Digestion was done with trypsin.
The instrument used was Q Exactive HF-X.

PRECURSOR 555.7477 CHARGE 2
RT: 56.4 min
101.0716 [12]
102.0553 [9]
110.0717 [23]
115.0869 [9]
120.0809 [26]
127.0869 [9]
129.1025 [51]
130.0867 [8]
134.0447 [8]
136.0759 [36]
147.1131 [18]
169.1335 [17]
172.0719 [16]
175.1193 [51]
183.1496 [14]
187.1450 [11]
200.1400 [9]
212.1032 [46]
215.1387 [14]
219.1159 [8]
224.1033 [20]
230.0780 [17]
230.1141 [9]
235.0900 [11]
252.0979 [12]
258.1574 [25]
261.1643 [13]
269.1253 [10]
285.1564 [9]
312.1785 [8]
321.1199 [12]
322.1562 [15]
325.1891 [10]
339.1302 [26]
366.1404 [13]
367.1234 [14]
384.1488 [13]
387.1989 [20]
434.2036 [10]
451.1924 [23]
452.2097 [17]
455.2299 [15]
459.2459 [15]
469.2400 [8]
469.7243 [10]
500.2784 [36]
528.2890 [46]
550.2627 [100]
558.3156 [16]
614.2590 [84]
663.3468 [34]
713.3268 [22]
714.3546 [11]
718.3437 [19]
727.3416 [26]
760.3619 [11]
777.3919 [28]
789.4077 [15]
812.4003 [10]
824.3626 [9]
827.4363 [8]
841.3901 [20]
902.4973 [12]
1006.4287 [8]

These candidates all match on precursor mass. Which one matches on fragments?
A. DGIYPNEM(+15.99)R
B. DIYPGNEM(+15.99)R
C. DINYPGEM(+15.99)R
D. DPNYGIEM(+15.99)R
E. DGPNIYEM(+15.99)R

E, that is, DGPNIYEM(+15.99)R. In terms of matched b and y ions, the counts are 4 for A, 3 for B, 3 for C, 3 for D and 8 for E.

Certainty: high, 99%
Explained peaks: y1 = 175.1193; y2 = 322.1562; y3 = 451.1924; y4 = 614.2590; y5 = 727.3416; y6 = 841.3901; y7++ = 469.7243; b4 = 384.1488; y2-CH4SO = 258.1574; y3-CH4SO = 387.1989; y4-CH4SO = 550.2627; y5-CH4SO = 663.3468; y6-CH4SO = 777.3919; y6-NH3 = 824.3626; b3-H2O = 252.0979; b4-H2O = 366.1404; b4-NH3 = 367.1234; GPN internal = 269.1253; PNI internal = 325.1891; imm(E) = 102.0553; imm(Y) = 136.0759